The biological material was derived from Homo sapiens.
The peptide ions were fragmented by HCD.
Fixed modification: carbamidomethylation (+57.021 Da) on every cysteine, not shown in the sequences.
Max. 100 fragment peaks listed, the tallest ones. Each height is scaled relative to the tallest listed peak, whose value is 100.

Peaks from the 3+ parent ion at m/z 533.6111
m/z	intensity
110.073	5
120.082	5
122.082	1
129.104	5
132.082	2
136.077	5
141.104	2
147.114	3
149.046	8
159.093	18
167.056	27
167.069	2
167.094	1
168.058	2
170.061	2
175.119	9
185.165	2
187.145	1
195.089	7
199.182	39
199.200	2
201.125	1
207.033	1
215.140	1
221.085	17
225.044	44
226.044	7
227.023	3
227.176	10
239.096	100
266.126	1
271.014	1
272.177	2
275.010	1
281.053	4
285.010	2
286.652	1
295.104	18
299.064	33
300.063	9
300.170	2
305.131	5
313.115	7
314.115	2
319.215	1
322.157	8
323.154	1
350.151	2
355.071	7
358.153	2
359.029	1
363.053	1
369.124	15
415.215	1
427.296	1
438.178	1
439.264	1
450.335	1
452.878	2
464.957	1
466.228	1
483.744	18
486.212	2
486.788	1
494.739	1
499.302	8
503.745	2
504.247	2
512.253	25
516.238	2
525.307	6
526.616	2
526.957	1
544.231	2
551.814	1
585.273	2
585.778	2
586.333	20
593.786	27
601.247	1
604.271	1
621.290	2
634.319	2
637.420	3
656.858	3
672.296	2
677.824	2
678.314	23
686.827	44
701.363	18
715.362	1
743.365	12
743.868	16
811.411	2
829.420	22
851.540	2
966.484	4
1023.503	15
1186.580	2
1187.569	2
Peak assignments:
* 175.119 = y(1) +R
* 499.302 = y(4) +PQV
* 586.333 = y(5) +S
* 701.363 = y(6) +D
* 829.420 = y(7) +Q
* 415.215 = y(7)^2
* 966.484 = y(8) +H
* 483.744 = y(8)^2
* 1023.503 = y(9) +G
* 512.253 = y(9)^2
* 593.786 = y(10)^2 +Y
* 686.827 = y(11)^2 +W
* 743.365 = y(12)^2 +L
* 227.176 = b(2) +LL
* 811.411 = y(7)-H2O
* 503.745 = y(9)-NH3^2
* 585.273 = y(10)-NH3^2
* 677.824 = y(11)-H2O^2
* 678.314 = y(11)-NH3^2
* 199.182 = a(2)
* 167.094 = int. GH-CO
* 195.089 = int. GH
* 266.126 = int. HQ
* 272.177 = int. LW-CO
* 300.170 = int. LW
* 322.157 = int. WY-CO
* 350.151 = int. WY
* 358.153 = int. YGH
* 438.178 = int. GHQD
* 486.212 = int. YGHQ
* 544.231 = int. WYGH
* 110.073 = H immonium
* 136.077 = Y immonium
* 159.093 = W immonium
* 504.247 = y(9)-NH3^2+i
* 585.778 = y(10)-NH3^2+i
* 743.868 = y(12)^2+i
Sequence: LLWYGHQDSPQVR
Confidence: 99%
Mods: none
Elemental formula: C73H107N21O20
Mass error: +7.1 ppm
Neutral mass: 1597.811 Da